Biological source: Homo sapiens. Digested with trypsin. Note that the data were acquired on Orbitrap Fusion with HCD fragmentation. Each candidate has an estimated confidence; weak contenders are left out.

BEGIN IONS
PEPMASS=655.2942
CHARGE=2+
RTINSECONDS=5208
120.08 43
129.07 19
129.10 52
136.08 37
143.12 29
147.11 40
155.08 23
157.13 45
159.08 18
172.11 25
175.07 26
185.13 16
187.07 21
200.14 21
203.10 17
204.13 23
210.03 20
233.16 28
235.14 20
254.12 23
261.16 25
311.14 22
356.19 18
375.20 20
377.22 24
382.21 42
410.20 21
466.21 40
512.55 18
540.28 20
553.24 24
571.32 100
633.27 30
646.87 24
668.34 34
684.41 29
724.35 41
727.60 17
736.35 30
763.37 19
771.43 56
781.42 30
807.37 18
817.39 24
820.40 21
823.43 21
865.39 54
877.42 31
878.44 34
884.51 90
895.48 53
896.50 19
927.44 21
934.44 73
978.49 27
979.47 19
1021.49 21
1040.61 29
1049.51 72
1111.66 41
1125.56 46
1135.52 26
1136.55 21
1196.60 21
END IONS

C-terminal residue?
Tyrosine, written Y.

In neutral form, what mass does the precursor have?
1308.574 Da, where the mass equals 2 times (m/z − 1.00728).

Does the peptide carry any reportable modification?
The answer is no.

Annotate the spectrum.
466.21 (y3) | 553.24 (y4) | 763.37 (y6) | 820.40 (y7) | 877.42 (y8) | 934.44 (y9) | 1021.49 (y10) | 1135.52 (y12) | 175.07 (b2) | 120.08 (immonium F) | 136.08 (immonium Y)

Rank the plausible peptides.
  SSGGSGGGPLSHFY - high, 99%

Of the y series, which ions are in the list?
y3, y4, y6, y7, y8, y9, y10 and y12.

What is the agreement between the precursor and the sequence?
+0.3 ppm, based on a calculated m/z of 655.2940.

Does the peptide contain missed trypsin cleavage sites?
No, none.

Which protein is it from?
Isoform 2 of Ribonucleoprotein PTB-binding 1 (RAVER1, Q8IY67-2), residues 627 to 640.